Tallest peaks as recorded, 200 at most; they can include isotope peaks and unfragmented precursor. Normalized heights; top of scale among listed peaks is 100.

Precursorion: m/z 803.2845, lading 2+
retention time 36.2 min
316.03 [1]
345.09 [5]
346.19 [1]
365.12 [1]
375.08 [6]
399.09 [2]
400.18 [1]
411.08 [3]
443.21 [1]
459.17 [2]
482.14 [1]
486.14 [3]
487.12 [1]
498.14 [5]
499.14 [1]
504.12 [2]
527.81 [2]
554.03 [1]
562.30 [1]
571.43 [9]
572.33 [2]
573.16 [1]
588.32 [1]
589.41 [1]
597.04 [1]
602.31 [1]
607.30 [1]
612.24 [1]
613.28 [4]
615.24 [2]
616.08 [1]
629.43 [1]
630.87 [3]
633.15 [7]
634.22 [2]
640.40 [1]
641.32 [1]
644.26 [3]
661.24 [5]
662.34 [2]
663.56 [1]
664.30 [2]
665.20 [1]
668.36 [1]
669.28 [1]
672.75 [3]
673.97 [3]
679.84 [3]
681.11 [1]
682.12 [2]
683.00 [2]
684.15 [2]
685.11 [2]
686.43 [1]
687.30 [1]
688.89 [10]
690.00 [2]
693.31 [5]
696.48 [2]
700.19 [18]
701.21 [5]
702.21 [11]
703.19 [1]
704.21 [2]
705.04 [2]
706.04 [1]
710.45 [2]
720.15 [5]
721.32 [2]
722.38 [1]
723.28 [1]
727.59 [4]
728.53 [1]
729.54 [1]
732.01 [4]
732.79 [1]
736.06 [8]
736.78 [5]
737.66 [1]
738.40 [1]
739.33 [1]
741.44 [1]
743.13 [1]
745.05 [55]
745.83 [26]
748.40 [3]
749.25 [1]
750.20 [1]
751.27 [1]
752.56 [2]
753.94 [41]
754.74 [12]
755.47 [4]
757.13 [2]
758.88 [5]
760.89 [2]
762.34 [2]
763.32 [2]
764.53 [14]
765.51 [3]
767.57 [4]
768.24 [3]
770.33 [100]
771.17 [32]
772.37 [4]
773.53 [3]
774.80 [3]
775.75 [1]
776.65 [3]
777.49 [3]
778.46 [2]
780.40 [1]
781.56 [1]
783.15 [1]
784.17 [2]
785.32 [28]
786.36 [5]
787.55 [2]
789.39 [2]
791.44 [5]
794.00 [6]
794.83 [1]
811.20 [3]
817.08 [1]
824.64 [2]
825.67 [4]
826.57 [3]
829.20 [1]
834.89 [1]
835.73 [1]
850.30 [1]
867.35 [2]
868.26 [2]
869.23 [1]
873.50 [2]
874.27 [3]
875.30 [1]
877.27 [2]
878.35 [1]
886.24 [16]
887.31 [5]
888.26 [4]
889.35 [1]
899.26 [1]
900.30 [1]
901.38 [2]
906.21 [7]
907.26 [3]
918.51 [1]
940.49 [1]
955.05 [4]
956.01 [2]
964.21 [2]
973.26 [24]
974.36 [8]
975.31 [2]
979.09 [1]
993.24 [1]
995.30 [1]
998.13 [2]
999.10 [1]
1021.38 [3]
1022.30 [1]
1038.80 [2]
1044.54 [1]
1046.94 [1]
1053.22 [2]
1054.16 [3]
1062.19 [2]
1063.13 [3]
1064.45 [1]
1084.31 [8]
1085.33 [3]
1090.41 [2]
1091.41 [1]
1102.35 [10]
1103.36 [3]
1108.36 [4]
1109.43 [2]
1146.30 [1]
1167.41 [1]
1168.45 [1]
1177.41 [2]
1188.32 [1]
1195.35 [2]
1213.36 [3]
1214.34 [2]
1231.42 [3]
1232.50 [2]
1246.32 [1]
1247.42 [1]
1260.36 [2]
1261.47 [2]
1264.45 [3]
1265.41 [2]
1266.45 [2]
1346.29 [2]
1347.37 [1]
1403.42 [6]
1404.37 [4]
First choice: AMGDEESGESDSS[+79.9663]PK
Estimated confidence: 95%
Other contenders: AMGDEESGESDS[+79.9663]SPK - 5%
The doubt is over which residue is modified.
Formula: C58H93N16O33PS
Error: -0.3 ppm
Explained intensity: 28%
Bonds covered: 9 of 14
Protein: Disks large-associated protein 2 (Dlgap2, Q8BJ42)
Peak identities (best match): 411.08 (y3) | 498.14 (y4) | 613.28 (y5) | 700.19 (y6) | 886.24 (y8) | 973.26 (y9) | 1102.35 (y10) | 1231.42 (y11) | 1403.42 (y13) | 375.08 (b4) | 633.15 (b6) | 720.15 (b7) | 906.21 (b9) | 1108.36 (b11) | 811.20 (y7-H2O) | 1084.31 (y10-H2O) | 1213.36 (y11-H2O) | 486.14 (b5-H2O) | 615.24 (b6-H2O) | 1264.45 (b13-H3PO4) | 702.21 (b7-H2O or y13^2) | 753.94 (prec-H3PO4^2) | 487.12 (b5-H2O M+1) | 499.14 (y4 M+1) | 616.08 (b6-H2O M+1) | 634.22 (b6 M+1) | 701.21 (y6 M+1) | 721.32 (b7 M+1) | 887.31 (y8 M+1) | 907.26 (b9 M+1) | 974.36 (y9 M+1) | 1103.36 (y10 M+1) | 1109.43 (b11 M+1) | 1232.50 (y11 M+1) | 1265.41 (b13-H3PO4 M+1) | 1404.37 (y13 M+1)

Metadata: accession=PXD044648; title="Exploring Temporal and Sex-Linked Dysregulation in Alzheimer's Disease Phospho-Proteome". Derived from Mus musculus. The sample: material: hippocampus; time: 9 months of age; extract: TiO2-enriched phosphopeptides. The digest was prepared with trypsin. Mass spectrometer: LTQ Orbitrap Elite. Fragmentation method: CID. The fragment scans are low resolution (about ±0.5 m/z).